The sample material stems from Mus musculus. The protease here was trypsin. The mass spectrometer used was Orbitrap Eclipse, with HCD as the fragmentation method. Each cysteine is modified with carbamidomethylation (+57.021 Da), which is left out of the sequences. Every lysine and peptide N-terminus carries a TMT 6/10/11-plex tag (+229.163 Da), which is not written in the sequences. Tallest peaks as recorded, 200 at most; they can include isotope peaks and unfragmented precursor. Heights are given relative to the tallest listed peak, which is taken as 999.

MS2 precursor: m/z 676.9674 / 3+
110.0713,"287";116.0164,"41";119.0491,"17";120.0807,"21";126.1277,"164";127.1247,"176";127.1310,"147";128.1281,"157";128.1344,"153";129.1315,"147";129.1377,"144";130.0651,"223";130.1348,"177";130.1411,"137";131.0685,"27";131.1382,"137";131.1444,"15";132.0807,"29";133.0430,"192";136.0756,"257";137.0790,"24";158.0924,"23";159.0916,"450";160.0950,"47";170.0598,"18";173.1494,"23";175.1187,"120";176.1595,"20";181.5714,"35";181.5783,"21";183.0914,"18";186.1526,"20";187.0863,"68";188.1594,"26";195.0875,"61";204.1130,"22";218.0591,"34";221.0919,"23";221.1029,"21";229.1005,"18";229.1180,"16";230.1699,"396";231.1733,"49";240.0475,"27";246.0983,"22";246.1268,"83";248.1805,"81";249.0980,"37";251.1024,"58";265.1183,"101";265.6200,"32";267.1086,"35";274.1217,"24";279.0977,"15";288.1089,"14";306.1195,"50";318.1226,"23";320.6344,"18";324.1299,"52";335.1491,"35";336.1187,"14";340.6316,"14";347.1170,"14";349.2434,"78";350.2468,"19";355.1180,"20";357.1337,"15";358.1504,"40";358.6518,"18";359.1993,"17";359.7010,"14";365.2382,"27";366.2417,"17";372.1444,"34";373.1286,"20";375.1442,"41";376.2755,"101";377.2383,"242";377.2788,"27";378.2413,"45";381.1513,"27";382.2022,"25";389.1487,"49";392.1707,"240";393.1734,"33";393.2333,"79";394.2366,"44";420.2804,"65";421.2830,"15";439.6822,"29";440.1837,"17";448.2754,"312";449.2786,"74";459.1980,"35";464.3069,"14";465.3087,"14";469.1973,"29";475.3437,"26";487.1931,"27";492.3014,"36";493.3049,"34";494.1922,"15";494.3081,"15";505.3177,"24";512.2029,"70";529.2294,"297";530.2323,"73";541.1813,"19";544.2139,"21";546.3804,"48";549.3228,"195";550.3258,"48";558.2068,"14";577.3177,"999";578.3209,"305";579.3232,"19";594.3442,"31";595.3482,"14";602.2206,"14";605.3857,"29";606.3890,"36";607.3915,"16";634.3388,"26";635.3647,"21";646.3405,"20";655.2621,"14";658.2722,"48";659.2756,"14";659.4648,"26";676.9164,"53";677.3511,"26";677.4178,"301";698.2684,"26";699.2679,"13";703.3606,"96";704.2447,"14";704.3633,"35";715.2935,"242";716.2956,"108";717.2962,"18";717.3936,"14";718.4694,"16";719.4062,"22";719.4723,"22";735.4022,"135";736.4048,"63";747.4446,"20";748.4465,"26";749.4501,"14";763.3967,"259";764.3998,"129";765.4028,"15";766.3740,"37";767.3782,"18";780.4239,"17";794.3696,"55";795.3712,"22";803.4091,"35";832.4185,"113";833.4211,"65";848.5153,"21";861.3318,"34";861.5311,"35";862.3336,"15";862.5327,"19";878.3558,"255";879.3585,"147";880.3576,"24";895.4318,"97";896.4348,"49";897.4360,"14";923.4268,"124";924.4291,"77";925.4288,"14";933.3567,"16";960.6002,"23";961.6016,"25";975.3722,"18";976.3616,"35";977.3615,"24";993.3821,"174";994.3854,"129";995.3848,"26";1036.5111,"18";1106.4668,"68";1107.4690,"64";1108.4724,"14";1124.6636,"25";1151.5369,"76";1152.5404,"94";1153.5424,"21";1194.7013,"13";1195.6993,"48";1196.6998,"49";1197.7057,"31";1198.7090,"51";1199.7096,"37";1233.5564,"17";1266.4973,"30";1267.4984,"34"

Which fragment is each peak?
110.0713 → imm. H
120.0807 → imm. F
126.1277 → reporter
127.1247 → reporter
127.1310 → reporter
128.1281 → reporter
128.1344 → reporter
129.1315 → reporter
129.1377 → reporter
130.1348 → reporter
130.1411 → reporter
131.1382 → reporter
131.1444 → reporter
133.0430 → imm. C(cam)
136.0756 → imm. Y
137.0790 → imm. Y iso1
158.0924 → y1-NH3+
159.0916 → imm. W
160.0950 → imm. W iso1
175.1187 → y1+
195.0875 → internal HG
218.0591 → internal GC
221.0919 → internal YG
229.1180 → internal LD
230.1699 → tag ion
231.1733 → tag ion iso1
246.1268 → internal CL-CO
249.0980 → internal EH-H2O
251.1024 → internal DY-CO
265.1183 → y4++
265.6200 → y4++ iso1
267.1086 → internal EH
274.1217 → internal CL
279.0977 → internal DY
306.1195 → internal GEH-H2O
318.1226 → y2-NH3+
320.6344 → y5-H2O++
324.1299 → internal GEH
335.1491 → y2+
336.1187 → internal DYG
347.1170 → internal WC
349.2434 → a1+
350.2468 → a1+ iso1
355.1180 → internal HGC
358.1504 → y6++
358.6518 → y6++ iso1
375.1442 → y3-NH3+
377.2383 → b1+
378.2413 → b1+ iso1
381.1513 → internal GEHG
389.1487 → internal CLD
392.1707 → y3+
393.1734 → y3+ iso1
420.2804 → a2+
421.2830 → a2+ iso1
439.6822 → y7++
440.1837 → y7++ iso1
448.2754 → b2+
449.2786 → b2+ iso1
487.1931 → internal YGEH
512.2029 → y4-NH3+
529.2294 → y4+
530.2323 → y4+ iso1
549.3228 → a3+
550.3258 → a3+ iso1
577.3177 → b3+
578.3209 → b3+ iso1
579.3232 → b3+ iso2
658.2722 → y5+
659.2756 → y5+ iso1
698.2684 → y6-NH3+
699.2679 → y6-NH3+ iso1
715.2935 → y6+
716.2956 → y6+ iso1
717.2962 → y6+ iso2
735.4022 → a4+
736.4048 → a4+ iso1
763.3967 → b4+
764.3998 → b4+ iso1
765.4028 → b4+ iso2
861.3318 → y7-NH3+
862.3336 → y7-NH3+ iso1
878.3558 → y7+
879.3585 → y7+ iso1
880.3576 → y7+ iso2
895.4318 → a5+
896.4348 → a5+ iso1
897.4360 → a5+ iso2
923.4268 → b5+
924.4291 → b5+ iso1
925.4288 → b5+ iso2
975.3722 → y8-H2O+
976.3616 → y8-NH3+
977.3615 → y8-NH3+ iso1
993.3821 → y8+
994.3854 → y8+ iso1
995.3848 → y8+ iso2
1036.5111 → b6+
1106.4668 → y9+
1107.4690 → y9+ iso1
1108.4724 → y9+ iso2
1151.5369 → b7+
1152.5404 → b7+ iso1
1153.5424 → b7+ iso2
1266.4973 → y10+
1267.4984 → y10+ iso1

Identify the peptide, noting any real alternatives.
1) FAEWCLDYGEHGCR - 0.99